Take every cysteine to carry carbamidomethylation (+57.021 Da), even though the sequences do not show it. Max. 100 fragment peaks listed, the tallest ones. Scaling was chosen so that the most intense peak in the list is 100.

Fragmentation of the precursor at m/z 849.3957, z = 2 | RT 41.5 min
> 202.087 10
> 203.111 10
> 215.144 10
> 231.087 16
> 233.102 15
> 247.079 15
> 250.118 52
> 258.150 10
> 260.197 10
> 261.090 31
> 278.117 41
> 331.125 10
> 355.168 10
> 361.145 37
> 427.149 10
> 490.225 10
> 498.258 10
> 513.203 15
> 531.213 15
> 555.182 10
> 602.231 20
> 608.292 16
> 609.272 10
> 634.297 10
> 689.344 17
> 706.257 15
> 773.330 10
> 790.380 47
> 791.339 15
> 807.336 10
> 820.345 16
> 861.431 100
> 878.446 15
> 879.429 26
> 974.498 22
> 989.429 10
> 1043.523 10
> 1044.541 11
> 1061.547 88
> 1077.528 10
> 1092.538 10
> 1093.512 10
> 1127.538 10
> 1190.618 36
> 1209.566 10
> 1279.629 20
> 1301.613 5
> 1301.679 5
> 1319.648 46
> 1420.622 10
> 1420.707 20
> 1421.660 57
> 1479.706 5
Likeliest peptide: NYTEESIATDNEAIK (confident, 99%)
Matched intensity: 54%
Bonds covered: 8 of 14
Species: Oncorhynchus mykiss
Measured neutral mass: 1696.777 Da
Fragment ions: 250.118 is a2, 260.197 is y2, 261.090 is b2-NH3, 278.117 is b2, 331.125 is internal-TDN, 361.145 is b3-H2O, 689.344 is y6, 706.257 is b6-H2O, 790.380 is y7, 820.345 is b7-NH3, 861.431 is y8, 974.498 is y9, 1043.523 is y10-H2O, 1044.541 is y10-NH3, 1061.547 is y10, 1301.613 is y12-H2O, 1319.648 is y12, 1420.707 is y13

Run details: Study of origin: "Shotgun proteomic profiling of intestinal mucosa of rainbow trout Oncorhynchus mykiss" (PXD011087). Species of origin: Oncorhynchus mykiss. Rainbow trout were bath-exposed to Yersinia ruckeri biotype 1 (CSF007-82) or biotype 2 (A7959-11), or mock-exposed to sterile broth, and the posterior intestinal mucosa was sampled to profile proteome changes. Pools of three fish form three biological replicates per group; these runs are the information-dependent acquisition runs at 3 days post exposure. Sample details: material: posterior intestinal mucosa; treatment: Yersinia ruckeri biotype 2 (A7959-11) bath exposure; time: 3 days post exposure; extract: FASP tryptic digest. Protease for the digest: trypsin. Source instrument: TripleTOF 5600.